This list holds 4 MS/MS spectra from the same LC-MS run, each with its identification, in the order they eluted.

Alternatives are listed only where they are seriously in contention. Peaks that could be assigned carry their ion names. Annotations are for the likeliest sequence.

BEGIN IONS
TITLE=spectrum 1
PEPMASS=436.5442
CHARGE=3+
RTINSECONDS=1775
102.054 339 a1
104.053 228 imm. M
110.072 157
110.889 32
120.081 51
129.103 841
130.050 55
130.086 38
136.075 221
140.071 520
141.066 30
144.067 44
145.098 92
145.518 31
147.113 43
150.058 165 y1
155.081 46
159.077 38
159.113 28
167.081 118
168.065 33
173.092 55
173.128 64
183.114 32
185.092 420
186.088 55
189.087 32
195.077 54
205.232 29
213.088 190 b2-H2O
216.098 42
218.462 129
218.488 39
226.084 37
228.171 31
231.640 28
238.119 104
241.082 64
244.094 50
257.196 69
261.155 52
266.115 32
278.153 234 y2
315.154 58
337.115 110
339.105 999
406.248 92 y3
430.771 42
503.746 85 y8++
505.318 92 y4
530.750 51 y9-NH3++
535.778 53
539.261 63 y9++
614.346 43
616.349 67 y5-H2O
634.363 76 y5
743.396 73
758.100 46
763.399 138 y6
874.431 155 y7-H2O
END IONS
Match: ETANEEEVKKM
Match confidence: firm, 99%

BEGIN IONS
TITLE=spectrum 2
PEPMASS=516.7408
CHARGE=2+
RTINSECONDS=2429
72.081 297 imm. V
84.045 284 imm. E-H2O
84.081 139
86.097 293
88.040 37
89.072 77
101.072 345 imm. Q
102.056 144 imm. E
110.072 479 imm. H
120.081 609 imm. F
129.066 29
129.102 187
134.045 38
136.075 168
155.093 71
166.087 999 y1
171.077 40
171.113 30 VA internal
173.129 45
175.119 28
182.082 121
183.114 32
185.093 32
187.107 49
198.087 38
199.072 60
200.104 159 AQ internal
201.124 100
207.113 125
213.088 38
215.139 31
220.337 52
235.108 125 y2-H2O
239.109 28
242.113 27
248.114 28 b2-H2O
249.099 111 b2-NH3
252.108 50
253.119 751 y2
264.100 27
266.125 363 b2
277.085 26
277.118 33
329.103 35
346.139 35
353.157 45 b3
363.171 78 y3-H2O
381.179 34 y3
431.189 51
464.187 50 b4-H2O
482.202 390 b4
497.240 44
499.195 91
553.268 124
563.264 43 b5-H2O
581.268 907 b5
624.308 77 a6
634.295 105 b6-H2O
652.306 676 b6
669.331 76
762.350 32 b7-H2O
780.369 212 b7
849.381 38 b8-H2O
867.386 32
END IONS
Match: HQSEVAQSF
Match confidence: firm, 99%

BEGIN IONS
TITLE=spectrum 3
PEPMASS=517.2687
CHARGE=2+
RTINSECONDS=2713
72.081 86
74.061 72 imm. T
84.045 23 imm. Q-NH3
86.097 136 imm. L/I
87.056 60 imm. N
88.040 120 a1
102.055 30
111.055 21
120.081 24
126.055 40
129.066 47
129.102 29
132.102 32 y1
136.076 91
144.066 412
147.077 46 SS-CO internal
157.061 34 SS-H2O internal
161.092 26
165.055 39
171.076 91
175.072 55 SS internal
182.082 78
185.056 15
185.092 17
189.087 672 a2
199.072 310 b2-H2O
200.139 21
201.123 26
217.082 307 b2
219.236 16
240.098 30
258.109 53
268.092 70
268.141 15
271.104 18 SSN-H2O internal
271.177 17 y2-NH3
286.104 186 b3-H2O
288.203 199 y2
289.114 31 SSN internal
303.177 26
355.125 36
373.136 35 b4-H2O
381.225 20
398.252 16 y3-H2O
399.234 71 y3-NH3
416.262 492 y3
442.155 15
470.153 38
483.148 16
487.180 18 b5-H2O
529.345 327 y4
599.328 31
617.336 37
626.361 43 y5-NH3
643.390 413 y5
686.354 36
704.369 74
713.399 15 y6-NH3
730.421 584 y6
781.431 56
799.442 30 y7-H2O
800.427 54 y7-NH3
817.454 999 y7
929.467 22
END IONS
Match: DTSSNIQRL
Match confidence: firm, 99%

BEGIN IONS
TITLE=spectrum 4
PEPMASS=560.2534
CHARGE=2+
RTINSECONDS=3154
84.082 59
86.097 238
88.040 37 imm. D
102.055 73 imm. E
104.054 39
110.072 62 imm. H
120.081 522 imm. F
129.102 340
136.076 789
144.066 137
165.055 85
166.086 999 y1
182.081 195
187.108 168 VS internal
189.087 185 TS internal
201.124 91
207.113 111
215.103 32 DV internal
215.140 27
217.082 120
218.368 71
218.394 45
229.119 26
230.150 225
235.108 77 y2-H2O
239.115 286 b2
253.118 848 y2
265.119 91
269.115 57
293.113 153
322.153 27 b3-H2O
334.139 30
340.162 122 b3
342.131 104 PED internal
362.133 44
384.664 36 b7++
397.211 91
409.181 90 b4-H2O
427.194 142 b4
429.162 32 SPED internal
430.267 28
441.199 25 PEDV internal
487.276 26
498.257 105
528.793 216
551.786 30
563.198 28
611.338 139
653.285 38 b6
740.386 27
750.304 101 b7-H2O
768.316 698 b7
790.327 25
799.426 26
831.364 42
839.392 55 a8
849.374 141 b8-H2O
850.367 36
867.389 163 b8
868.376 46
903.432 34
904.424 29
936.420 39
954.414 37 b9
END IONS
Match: THTSPEDVSF
Match confidence: firm, 99%

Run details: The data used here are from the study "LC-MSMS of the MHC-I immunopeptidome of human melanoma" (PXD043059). This sample is of Homo sapiens origin. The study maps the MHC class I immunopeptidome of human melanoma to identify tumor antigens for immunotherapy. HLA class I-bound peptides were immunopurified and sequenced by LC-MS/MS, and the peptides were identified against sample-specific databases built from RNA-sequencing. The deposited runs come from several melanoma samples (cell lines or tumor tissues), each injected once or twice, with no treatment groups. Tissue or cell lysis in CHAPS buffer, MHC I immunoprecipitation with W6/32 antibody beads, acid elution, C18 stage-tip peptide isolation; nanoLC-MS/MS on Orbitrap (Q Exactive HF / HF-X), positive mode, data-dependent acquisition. Conditions of this sample: extract: MHC class I immunoprecipitated peptides. Digestion enzyme: none used.